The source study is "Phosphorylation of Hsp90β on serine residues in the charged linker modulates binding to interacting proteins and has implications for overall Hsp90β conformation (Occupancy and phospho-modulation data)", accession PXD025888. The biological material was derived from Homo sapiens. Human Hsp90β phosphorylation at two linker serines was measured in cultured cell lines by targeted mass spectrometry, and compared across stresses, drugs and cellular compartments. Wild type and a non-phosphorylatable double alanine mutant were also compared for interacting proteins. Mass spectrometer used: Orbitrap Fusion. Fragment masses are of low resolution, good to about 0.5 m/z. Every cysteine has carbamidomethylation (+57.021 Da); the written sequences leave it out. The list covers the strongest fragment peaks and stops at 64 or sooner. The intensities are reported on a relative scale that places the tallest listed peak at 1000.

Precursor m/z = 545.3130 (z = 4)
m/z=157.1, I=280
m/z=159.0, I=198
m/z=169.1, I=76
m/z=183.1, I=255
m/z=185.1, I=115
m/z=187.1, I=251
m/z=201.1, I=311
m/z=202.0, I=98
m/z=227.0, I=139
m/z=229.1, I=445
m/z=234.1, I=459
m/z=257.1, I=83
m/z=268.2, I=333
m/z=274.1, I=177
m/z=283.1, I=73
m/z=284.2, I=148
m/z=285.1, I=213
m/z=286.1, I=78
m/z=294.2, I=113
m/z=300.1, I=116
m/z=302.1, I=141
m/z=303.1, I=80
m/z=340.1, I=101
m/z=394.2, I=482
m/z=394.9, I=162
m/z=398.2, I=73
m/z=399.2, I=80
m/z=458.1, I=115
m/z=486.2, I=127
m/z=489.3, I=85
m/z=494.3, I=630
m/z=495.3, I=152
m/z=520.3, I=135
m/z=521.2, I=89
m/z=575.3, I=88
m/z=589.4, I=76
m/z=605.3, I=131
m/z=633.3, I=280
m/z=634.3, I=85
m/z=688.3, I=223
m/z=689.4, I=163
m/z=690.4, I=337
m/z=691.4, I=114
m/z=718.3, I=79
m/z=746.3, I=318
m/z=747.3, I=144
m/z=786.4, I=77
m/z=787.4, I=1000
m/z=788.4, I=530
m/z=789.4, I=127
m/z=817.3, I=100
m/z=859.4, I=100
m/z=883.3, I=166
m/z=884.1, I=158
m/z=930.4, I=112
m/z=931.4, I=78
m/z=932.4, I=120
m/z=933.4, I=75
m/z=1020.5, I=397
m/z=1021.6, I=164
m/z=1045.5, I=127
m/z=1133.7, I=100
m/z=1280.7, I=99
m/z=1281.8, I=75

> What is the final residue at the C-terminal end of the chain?
K, that is, lysine.

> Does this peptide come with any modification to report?
Yes, it bears a heavy SILAC label on K12 and a heavy SILAC label on K19.

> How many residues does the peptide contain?
The peptide has 19 residues.

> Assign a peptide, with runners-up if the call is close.
1. LDALSNFHFIPK[Label:13C(6)15N(2)]PPVPEIK[Label:13C(6)15N(2)]: 0.99

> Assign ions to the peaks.
787.4 (y7) | 494.3 (y4) | 788.4 (y7 iso1) | 394.2 (y7(2+)) | 229.1 (b2) | 1020.5 (y9) | 690.4 (y6) | 268.2 (y2) | 201.1 (a2) | 1021.6 (y9 iso1) | 495.3 (y4 iso1) | 1045.5 (b9) | 300.1 (b3) | 691.4 (y6 iso1) | 1133.7 (y10) | 1280.7 (y11) | 575.3 (y5-H2O) | 589.4 (y15(3+)) | 1281.8 (y11 iso1) | 283.1 (b3-NH3)

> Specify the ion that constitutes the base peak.
m/z 787.4 is identified as y7, representing the last 7 residues (PPVPEIK), charge 1+.

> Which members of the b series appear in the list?
b2, b3 and b9.